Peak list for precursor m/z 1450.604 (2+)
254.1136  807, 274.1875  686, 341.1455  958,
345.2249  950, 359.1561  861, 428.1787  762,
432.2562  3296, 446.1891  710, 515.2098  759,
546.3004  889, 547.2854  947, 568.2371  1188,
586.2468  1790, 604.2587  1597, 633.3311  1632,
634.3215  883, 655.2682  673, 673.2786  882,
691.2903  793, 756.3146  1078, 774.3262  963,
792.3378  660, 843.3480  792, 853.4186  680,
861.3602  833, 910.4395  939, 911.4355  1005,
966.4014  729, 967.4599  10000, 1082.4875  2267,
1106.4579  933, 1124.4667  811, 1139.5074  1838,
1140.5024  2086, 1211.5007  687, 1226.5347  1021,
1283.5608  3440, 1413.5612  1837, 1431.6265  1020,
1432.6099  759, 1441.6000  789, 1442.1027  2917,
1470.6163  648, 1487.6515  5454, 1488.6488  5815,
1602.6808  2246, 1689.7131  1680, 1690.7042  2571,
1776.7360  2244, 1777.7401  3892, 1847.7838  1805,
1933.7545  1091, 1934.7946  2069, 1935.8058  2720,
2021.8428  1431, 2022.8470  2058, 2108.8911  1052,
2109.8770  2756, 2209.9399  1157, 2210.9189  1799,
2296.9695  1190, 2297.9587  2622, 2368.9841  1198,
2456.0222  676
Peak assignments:
254.1136 → b3-H2O
274.1875 → y2
341.1455 → b4-H2O
345.2249 → y3
359.1561 → b4
428.1787 → b5-H2O
432.2562 → y4
446.1891 → b5
515.2098 → b6-H2O
546.3004 → y5
586.2468 → b7-H2O
604.2587 → b7
633.3311 → y6
673.2786 → b8-H2O
691.2903 → b8
774.3262 → b9-H2O
792.3378 → b9
853.4186 → y8
861.3602 → b10-H2O
910.4395 → y9
911.4355 → y9 isotope
966.4014 → b11
967.4599 → y10
1082.4875 → y11
1106.4579 → b13-H2O
1124.4667 → b13
1139.5074 → y12
1140.5024 → y12 isotope
1211.5007 → b14
1226.5347 → y13
1283.5608 → y14
1413.5612 → b16
1441.6000 → precursor-H2O^2+
1442.1027 → precursor-NH3^2+
1470.6163 → y16-NH3
1487.6515 → y16
1488.6488 → y16 isotope
1602.6808 → y17
1689.7131 → y18
1690.7042 → y18 isotope
1776.7360 → y19
1777.7401 → y19 isotope
1847.7838 → y20
1933.7545 → b22
2021.8428 → y22
2022.8470 → y22 isotope
2108.8911 → y23
2209.9399 → y24
2296.9695 → y25
2297.9587 → y25 isotope
First choice: SPSSSSASTSSSASSN[Deamidated]GFGSGN[Deamidated]GGGYSNSAVR - very strong
Mods: deamidation on N16 and deamidation on N22
Formula: C113H174N36O54
Share of listed intensity explained: 83%
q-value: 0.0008
Residues whose order the peaks leave open: S1-S4, S6-A7, G17-F18, G25-Y26, V31-R32

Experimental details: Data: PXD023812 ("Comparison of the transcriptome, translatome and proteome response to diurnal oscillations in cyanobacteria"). The sample is from Synechocystis sp. PCC 6803 substr. GT-I. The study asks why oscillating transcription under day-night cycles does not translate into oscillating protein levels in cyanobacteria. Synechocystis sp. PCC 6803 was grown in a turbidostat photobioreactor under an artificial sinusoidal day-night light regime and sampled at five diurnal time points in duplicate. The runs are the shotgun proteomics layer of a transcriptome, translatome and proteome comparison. Conditions of this sample: strain: PCC 6803 substrain GT-I; material: cells; medium: BG-11; setting: turbidostat photobioreactor, artificial day-night light regime, 7% CO2. Digestion protease: trypsin. The mass spectrometer used was Q Exactive HF, with HCD as the fragmentation method.